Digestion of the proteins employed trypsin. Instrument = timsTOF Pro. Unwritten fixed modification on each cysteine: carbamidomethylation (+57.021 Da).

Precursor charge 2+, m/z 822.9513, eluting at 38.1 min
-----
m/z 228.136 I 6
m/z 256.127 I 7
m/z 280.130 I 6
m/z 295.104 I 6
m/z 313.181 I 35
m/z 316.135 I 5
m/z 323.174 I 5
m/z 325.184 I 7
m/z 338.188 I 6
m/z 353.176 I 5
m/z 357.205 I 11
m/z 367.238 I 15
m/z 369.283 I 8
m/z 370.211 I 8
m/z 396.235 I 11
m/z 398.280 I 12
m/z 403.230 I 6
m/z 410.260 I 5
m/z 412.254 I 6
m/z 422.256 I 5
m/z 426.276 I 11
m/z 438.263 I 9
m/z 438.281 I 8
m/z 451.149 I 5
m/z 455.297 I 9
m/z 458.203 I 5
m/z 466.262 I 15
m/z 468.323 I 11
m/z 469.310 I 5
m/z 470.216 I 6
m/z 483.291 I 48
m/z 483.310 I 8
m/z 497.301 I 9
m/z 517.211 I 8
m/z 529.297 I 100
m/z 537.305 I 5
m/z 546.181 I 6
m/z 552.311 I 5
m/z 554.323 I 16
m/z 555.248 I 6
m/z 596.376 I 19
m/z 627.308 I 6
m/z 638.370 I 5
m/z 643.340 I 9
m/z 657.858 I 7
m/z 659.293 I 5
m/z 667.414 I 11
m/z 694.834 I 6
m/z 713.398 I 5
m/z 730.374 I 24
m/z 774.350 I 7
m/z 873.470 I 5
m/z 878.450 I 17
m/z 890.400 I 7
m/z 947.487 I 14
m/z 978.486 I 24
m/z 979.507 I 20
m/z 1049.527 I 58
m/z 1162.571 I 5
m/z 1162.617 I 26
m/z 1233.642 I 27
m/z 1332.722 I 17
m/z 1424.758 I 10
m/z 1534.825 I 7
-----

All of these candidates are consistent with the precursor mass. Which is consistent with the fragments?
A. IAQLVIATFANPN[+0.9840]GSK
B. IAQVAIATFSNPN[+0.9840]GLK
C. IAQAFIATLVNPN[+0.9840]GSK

The peptide is IAQVAIATFSNPN[+0.9840]GLK (B). Matched b and y ions per candidate: 3 for A, 12 for B and 2 for C.

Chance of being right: 0.90
Peak annotations:
228.136 → internal-QV
370.211 → internal-AQVA
412.254 → b4
455.297 → a5
466.262 → b5-NH3
483.291 → b5
529.297 → y5
596.376 → b6
643.340 → y6
657.858 → y13-H2O 2+
667.414 → b7
730.374 → y7
978.486 → y9
1049.527 → y10
1162.617 → y11
1233.642 → y12
1332.722 → y13